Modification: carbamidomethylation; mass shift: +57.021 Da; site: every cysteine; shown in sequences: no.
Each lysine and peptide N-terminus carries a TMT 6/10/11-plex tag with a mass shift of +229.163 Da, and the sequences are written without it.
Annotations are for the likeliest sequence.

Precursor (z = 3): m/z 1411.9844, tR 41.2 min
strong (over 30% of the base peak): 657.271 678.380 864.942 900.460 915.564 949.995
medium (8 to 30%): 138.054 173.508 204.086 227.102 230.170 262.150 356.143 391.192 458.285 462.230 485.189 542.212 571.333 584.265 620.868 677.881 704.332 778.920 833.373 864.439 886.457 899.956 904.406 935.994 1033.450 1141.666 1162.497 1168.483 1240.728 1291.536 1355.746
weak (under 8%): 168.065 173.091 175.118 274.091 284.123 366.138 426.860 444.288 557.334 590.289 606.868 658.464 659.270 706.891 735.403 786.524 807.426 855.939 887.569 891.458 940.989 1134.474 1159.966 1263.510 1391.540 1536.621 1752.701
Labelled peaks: 175.12 -> y1 +R | 262.15 -> y2 +S | 391.19 -> y3 +E | 462.23 -> y4 +A | 590.29 -> y5 +Q | 704.33 -> y6 +N | 833.37 -> y7 +E | 904.41 -> y8 +A | 1033.45 -> y9 +E | 1162.50 -> y10 +E | 1291.54 -> y11 +E | 1536.62 -> y13 +NM | 1752.70 -> y15 +SE | 1168.48 -> y21²⁺ | 658.46 -> b2 +AK | 786.52 -> b3 +Q | 915.56 -> b4 +E | 458.29 -> b4²⁺ | 1141.67 -> b6 +PE | 571.33 -> b6²⁺ | 1240.73 -> b7 +V | 620.87 -> b7²⁺ | 1355.75 -> b8 +N[Deamidated] | 678.38 -> b8²⁺ | 706.89 -> b9²⁺ +G | 735.40 -> b10²⁺ +G | 778.92 -> b11²⁺ +S | 807.43 -> b12²⁺ +G | 864.94 -> b13²⁺ +D | 900.46 -> b14²⁺ +A | 950.00 -> b15²⁺ +V | 1159.97 -> y21-NH3²⁺ | 855.94 -> b13-H2O²⁺ | 891.46 -> b14-H2O²⁺ | 940.99 -> b15-H2O²⁺ | 887.57 -> a4 | 227.10 -> internal-EP | 356.14 -> internal-EPE | 584.27 -> internal-PSGNEV | 230.17 -> intact tag
Potential peptides:
  AKQEPEVN[Deamidated]GGSGDAVPSGNEVSENMEEEAENQAESR	99%
Molecular formula: C165[13C]8H275N47[15N]2O72S
Explained intensity: 75%
Bonds covered: 26 of 35
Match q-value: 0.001
Protein match: Nuclear autoantigenic sperm protein (NASP, P49321)
Protein positions: 735-770
Protein's organism: Homo sapiens

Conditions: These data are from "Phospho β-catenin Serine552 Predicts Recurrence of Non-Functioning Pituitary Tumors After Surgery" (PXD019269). Sampled organism(s): Homo sapiens. Recorded for this sample: material: pituitary tumour tissue; clinical group: non-functioning pituitary tumour; extract: TiO2 phosphopeptide enrichment; tmt channels: non-invasive/non-recurrent (126), invasive (127, 129), recurrent (130); fraction: bRPLC fraction 12. Proteins were digested with trypsin. Spectra were recorded on LTQ Orbitrap using HCD fragmentation.